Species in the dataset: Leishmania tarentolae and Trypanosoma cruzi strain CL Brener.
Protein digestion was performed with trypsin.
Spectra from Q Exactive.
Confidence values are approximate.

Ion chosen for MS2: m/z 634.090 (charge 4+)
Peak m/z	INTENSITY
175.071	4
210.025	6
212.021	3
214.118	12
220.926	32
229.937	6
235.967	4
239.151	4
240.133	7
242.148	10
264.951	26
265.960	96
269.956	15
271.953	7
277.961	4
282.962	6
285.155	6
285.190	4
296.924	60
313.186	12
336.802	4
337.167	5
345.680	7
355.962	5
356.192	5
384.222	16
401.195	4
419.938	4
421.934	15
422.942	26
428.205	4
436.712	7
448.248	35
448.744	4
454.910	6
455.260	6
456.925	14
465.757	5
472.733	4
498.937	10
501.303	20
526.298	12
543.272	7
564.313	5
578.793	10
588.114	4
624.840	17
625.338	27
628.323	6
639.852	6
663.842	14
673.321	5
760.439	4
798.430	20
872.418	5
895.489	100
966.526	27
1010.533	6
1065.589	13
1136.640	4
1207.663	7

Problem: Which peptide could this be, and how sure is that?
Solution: SSQKNQQAAAAAVAAAVAPPAEPEKK
Certainty: 99%
Could also be: nothing close

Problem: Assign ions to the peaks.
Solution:
895.489 y8
448.248 y8^2
966.526 y9
798.430 y7
501.303 y4
663.842 b14^2
1065.589 y10
214.118 internal AAA
313.186 internal AAAV
242.148 y4-H2O^2
578.793 b12^2
1207.663 y12
543.272 b11^2
436.712 b8^2
285.155 internal AAAA
628.323 b13^2
639.852 y13^2
337.167 b6^2
872.418 b8
673.321 b6
1136.640 y11
401.195 b7^2
760.439 y16^2
175.071 b2
428.205 b8-NH3^2

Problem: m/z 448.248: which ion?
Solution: You are looking at y8^2 at m/z 448.248, which corresponds to the last 8 residues (PPAEPEKK), charge 2+.

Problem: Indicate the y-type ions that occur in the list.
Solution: y4, y7, y8, y9, y10, y11, y12, y13 and y16.

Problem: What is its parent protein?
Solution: Eukaryotic translation initiation factor 5, putative (Tc00.1047053504119.10, Q4CSE1, Trypanosoma cruzi), residues 172 to 197.